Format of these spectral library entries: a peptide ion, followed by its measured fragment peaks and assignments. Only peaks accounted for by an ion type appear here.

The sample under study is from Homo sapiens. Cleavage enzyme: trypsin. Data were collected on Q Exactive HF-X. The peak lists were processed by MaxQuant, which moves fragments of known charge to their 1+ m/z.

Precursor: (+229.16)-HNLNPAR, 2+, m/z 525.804
1) 110.071 | 42 imm(H)
2) 112.087 | 6 imm(R-NH3)
3) 157.108 | 3 y1-H2O
4) 158.093 | 9 y1-NH3
5) 175.119 | 57 y1
6) 229.130 | 4 y4(2+)
7) 230.170 | 49 tag ion
8) 326.182 | 17 y3-NH3
9) 339.235 | 5 a1
10) 343.210 | 8 y3
11) 367.229 | 10 b1
12) 440.225 | 6 y4-NH3
13) 481.272 | 15 b2
14) 566.362 | 2 a3
15) 570.336 | 4 y5
16) 594.356 | 9 b3
17) 680.403 | 2 a4
18) 684.379 | 13 y6
19) 708.400 | 43 b4
20) 805.451 | 7 b5
21) 1050.602 | 100 p
Certainty: firm, 98%

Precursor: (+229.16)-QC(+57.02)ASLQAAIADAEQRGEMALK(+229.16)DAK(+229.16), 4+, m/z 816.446
1) 230.170 | 25 tag ion
2) 358.233 | 9 b1
3) 376.276 | 23 y1
4) 447.317 | 24 y2
5) 658.322 | 8 b4-H2O
6) 676.333 | 18 b4
7) 771.406 | 10 b5-H2O
8) 789.417 | 13 b5
9) 917.474 | 18 b6
10) 988.512 | 28 b7
11) 1059.550 | 18 b8
12) 1358.697 | 14 b11
13) 1420.832 | 11 y9
14) 1704.990 | 27 y11
15) 1905.069 | 100 y13
16) 2020.100 | 8 y14
17) 2091.134 | 23 y15
18) 2204.217 | 17 y16
19) 2275.256 | 25 y17
20) 2346.292 | 23 y18
Certainty: firm, 99%

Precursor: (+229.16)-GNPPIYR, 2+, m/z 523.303
1) 112.087 | 8 imm(R-NH3)
2) 136.076 | 32 imm(Y)
3) 158.092 | 15 y1-NH3
4) 175.119 | 68 y1
5) 230.170 | 57 tag ion
6) 259.198 | 3 a1
7) 287.193 | 10 b1
8) 308.197 | 6 internal PPI
9) 321.156 | 11 y2-NH3
10) 338.182 | 6 y2
11) 373.239 | 11 a2
12) 401.234 | 73 b2
13) 498.287 | 10 b3
14) 531.292 | 3 y4-NH3
15) 548.318 | 4 y4
16) 628.344 | 12 y5-NH3
17) 645.370 | 22 y5
18) 680.429 | 14 a5
19) 708.424 | 16 b5
20) 742.388 | 3 y6-NH3
21) 1045.596 | 100 p
Certainty: good, 95%

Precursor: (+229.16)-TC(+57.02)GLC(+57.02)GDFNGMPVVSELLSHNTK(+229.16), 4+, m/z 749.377
1) 104.053 | 15 imm(M)
2) 110.071 | 24 imm(H)
3) 120.081 | 79 imm(F)
4) 133.043 | 18 imm(C(cam))
5) 169.133 | 47 internal PV-CO
6) 172.072 | 14 internal NG
7) 197.128 | 45 internal PV
8) 217.082 | 7 internal SE
9) 230.170 | 60 tag ion
10) 262.119 | 8 internal FN
11) 296.197 | 19 internal PVV
12) 316.150 | 7 internal VSE
13) 319.140 | 11 internal FNG
14) 330.166 | 9 internal SEL
15) 331.218 | 10 b1
16) 333.086 | 19 internal C(+57.02)GD
17) 376.276 | 38 y1
18) 383.229 | 8 internal PVVS
19) 477.323 | 21 y2
20) 491.249 | 9 b2
21) 512.272 | 13 internal PVVSE
22) 548.270 | 41 b3
23) 591.366 | 38 y3
24) 625.356 | 13 internal PVVSEL
25) 633.359 | 20 a4
26) 661.354 | 61 b4
27) 728.425 | 11 y4
28) 793.390 | 7 a5
29) 797.445 | 6 y5-H2O
30) 815.458 | 65 y5
31) 821.384 | 23 b5
32) 878.406 | 6 b6
33) 928.542 | 31 y6
34) 993.433 | 73 b7
35) 1041.625 | 17 y7
36) 1140.502 | 10 b8
37) 1170.667 | 8 y8
38) 1257.700 | 36 y9
39) 1293.555 | 11 b10-H2O
40) 1311.565 | 100 b10
41) 1356.769 | 44 y10
42) 1455.843 | 38 y11
43) 1552.889 | 59 y12
Certainty: firm, 99%